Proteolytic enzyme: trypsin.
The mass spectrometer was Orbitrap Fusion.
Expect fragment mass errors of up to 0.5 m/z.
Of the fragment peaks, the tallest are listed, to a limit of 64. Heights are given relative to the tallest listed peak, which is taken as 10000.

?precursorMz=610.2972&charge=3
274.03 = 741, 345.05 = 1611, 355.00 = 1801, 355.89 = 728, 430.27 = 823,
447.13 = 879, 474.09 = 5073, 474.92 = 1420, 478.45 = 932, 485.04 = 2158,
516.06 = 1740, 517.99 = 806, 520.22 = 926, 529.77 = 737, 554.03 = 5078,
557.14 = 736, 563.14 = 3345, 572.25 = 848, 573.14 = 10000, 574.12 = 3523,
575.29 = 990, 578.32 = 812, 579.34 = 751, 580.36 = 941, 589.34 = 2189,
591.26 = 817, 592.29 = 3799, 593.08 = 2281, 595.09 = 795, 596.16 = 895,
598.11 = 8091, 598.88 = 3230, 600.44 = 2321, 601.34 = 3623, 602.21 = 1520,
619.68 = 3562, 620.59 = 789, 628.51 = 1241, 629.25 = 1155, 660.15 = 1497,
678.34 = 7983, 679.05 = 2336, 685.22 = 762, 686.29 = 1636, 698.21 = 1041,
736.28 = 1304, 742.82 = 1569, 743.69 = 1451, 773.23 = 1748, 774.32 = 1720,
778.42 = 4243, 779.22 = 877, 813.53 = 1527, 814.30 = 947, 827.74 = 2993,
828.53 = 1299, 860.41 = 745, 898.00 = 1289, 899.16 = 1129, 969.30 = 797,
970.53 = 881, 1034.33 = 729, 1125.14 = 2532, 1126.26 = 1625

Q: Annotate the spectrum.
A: 274.03 [y2] | 345.05 [y3] | 474.09 [y4] | 474.92 [y4 isotope] | 485.04 [b8^2] | 563.14 [b10-H2O^2] | 572.25 [b10^2] | 573.14 [y5] | 574.12 [y5 isotope] | 619.68 [b11-H2O^2] | 628.51 [b11^2] | 678.34 [b12^2] | 686.29 [y6] | 742.82 [b13^2] | 773.23 [y7] | 778.42 [b14^2] | 827.74 [b15^2] | 860.41 [y8] | 969.30 [b8]

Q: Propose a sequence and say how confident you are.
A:
1) VPFM[Oxidation]DEYASSLVEAVR 99%

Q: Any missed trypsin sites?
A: Missed cleavages: none.

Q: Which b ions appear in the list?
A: b8, b10, b11, b12, b13, b14 and b15.

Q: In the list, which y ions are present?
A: y2, y3, y4, y5, y6, y7 and y8.

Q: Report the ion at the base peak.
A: m/z 573.14 is assigned as y5, that is, the last 5 residues (VEAVR), charge 1+.